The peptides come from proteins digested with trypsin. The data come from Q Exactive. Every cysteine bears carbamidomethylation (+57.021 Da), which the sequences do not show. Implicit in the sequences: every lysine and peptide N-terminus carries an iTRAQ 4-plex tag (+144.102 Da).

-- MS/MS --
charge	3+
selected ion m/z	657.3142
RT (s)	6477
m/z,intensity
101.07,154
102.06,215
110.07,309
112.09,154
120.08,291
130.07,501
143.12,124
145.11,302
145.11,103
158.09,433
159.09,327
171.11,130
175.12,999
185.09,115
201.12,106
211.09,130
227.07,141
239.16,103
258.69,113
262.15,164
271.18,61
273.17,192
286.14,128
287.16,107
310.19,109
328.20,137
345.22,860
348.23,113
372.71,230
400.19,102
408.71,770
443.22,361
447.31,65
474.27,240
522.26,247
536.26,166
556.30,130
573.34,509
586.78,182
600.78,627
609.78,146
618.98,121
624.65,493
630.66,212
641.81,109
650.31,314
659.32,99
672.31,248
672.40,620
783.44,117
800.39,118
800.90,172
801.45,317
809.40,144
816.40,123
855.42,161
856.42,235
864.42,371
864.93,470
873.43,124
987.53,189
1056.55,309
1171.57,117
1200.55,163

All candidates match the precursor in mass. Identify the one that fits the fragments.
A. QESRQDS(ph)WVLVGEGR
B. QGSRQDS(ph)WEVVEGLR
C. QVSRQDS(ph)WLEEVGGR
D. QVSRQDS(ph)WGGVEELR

B, i.e. QGSRQDS(ph)WEVVEGLR.

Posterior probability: 99%
Peak assignments:
175.12 y1
345.22 y3
408.71 b6++
600.78 b9-H3PO4++
672.40 y6
573.34 y5
624.65 precursor-H3PO4+++
158.09 y1-NH3
443.22 b7-H3PO4++
159.09 imm(W)
801.45 y7
650.31 b10-H3PO4++
1056.55 y9-H3PO4
145.11 intact tag
474.27 y4
102.06 imm(E)
273.17 b1
987.53 y8
800.90 y14-H3PO4++ M+1
536.26 b8-H3PO4++
1200.55 b9-H3PO4
112.09 imm(R-NH3)
101.07 imm(Q)
328.20 y3-NH3
556.30 b4-NH3
171.11 internal-GL
286.14 internal-VEG
143.12 internal-GL-CO
816.40 b6
800.39 y14-H3PO4++
1171.57 y10-H3PO4
783.44 y7-H2O
287.16 b4++
400.19 b3-NH3
271.18 y2-NH3